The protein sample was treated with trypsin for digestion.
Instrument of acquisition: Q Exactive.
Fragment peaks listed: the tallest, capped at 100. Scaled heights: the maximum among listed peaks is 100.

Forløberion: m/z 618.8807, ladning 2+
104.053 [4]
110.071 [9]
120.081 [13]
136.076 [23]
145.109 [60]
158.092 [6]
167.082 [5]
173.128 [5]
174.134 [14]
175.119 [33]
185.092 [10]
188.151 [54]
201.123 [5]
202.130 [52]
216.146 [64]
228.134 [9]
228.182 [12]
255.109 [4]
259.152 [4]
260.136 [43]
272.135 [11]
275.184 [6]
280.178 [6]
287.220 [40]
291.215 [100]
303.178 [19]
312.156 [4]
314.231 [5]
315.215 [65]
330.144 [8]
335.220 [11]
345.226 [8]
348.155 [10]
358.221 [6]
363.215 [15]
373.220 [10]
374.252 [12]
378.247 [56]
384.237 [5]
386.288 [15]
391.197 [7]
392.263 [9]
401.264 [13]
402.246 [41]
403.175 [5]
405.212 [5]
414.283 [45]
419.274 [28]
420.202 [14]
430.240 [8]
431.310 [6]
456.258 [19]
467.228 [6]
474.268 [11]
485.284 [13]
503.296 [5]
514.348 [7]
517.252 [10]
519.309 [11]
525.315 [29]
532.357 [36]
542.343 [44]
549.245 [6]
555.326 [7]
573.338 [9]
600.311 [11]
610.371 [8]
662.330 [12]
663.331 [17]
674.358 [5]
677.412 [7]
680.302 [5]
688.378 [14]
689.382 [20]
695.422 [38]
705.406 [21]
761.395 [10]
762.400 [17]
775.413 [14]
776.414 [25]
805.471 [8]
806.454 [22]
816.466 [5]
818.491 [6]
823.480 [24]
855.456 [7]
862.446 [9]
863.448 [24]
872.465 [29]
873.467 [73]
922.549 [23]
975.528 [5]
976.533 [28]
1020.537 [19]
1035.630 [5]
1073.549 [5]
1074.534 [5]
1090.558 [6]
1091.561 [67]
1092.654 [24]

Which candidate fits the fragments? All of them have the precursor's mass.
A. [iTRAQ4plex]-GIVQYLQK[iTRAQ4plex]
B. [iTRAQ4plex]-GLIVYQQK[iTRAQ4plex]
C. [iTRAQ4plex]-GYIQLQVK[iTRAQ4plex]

A. Matched b and y fragment ions: 13 for A, 7 for B and 3 for C.

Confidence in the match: 0.99
Explained peaks: 291.215: y1+, 419.274: y2+, 532.357: y3+, 695.422: y4+, 823.480: y5+, 922.549: y6+, 1035.630: y7+, 202.130: b1+, 315.215: b2+, 414.283: b3+, 542.343: b4+, 705.406: b5+, 818.491: b6+, 401.264: y2-H2O+, 402.246: y2-NH3+, 514.348: y3-H2O+, 677.412: y4-H2O+, 806.454: y5-NH3+, 525.315: b4-NH3+, 688.378: b5-NH3+, 174.134: a1+, 287.220: a2+, 386.288: a3+, 610.371: parent-NH3++, 391.197: internal VQY, 405.212: internal QYL, 136.076: immonium Y, 145.109: cleaved tag